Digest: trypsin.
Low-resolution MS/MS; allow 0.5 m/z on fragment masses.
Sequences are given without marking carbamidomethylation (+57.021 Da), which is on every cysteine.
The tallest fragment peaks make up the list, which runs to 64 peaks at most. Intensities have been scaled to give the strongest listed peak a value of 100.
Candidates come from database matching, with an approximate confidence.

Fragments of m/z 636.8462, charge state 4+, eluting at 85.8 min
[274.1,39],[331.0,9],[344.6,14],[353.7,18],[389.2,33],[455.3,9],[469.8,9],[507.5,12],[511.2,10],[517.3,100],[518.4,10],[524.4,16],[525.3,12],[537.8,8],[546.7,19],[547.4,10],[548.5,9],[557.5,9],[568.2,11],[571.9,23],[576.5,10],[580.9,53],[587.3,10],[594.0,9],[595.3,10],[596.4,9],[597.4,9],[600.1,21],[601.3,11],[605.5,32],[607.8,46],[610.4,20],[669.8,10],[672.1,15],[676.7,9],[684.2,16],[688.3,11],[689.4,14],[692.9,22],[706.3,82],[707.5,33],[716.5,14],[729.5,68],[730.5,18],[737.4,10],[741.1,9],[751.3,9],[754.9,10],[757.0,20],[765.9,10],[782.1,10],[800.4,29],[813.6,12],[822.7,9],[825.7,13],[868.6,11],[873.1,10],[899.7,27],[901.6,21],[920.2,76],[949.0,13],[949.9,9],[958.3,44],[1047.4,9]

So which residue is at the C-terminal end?
R (arginine).

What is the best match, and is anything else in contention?
GGFKNTTPDELLSAVLTAVLQDVR, probability 99%

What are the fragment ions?
517.3 [y4], 706.3 [b7], 920.2 [y17++], 729.5 [y6], 580.9 [b11++], 958.3 [b19++], 274.1 [y2], 707.5 [b7 isotope], 389.2 [y3], 800.4 [y7], 692.9 [y13++], 901.6 [y8], 757.0 [b15-H2O++], 730.5 [y6 isotope], 353.7 [b7++], 524.4 [b10++], 716.5 [b14++], 688.3 [b7-H2O], 587.3 [b6-H2O], 765.9 [b15++], 873.1 [b17++], 518.4 [y4 isotope], 822.7 [b16++], 1047.4 [b10], 557.5 [y10++]

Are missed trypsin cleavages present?
The chain stayed uncut after K4, which makes 1.

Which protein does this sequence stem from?
3-ketoacyl-CoA thiolase A, peroxisomal (Acaa1a, Q921H8, Mus musculus), residues 54 to 77.

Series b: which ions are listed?
b7, b10, b11, b14, b15, b16, b17 and b19.

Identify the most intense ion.
The identity of the m/z 517.3 peak is y4: the last 4 residues (QDVR), charge 1+.